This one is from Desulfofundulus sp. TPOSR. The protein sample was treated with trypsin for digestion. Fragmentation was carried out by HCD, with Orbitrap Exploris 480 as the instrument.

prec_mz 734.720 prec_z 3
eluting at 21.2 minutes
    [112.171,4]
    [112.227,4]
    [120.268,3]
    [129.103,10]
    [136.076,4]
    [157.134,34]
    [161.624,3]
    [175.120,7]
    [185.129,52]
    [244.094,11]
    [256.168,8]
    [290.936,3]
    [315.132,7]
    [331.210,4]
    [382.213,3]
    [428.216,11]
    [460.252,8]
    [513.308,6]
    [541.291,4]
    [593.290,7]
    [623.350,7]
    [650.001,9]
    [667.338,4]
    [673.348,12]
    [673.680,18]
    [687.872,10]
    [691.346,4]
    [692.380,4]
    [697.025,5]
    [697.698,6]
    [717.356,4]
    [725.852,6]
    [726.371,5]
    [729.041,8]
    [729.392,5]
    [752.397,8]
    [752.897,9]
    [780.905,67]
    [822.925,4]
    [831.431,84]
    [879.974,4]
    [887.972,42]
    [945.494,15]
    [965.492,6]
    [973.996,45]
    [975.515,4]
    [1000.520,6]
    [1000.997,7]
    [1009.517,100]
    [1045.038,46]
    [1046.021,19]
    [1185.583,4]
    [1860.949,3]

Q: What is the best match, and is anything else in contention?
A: IAAGDLTGEEVSVKTRDEVGR
Match probability: 99%

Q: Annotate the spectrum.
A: 157.13 is a2, 175.12 is y1, 185.13 is b2, 244.09 is int AGD, 256.17 is b3, 315.13 is int AAGD, 331.21 is y3, 428.22 is b5, 460.25 is y4, 623.35 is y11^2, 673.35 is y19^3, 673.68 is y19^3 13C, 687.87 is y12^2, 697.03 is y20^3, 729.04 is precursor-17^3, 752.40 is y13^2, 752.90 is y13^2 13C, 780.91 is y14^2, 822.93 is y15-17^2, 831.43 is y15^2, 887.97 is y16^2, 945.49 is y17^2, 965.49 is y18-17^2, 974.00 is y18^2, 1000.52 is y19-18^2, 1001.00 is y19-17^2, 1009.52 is y19^2, 1045.04 is y20^2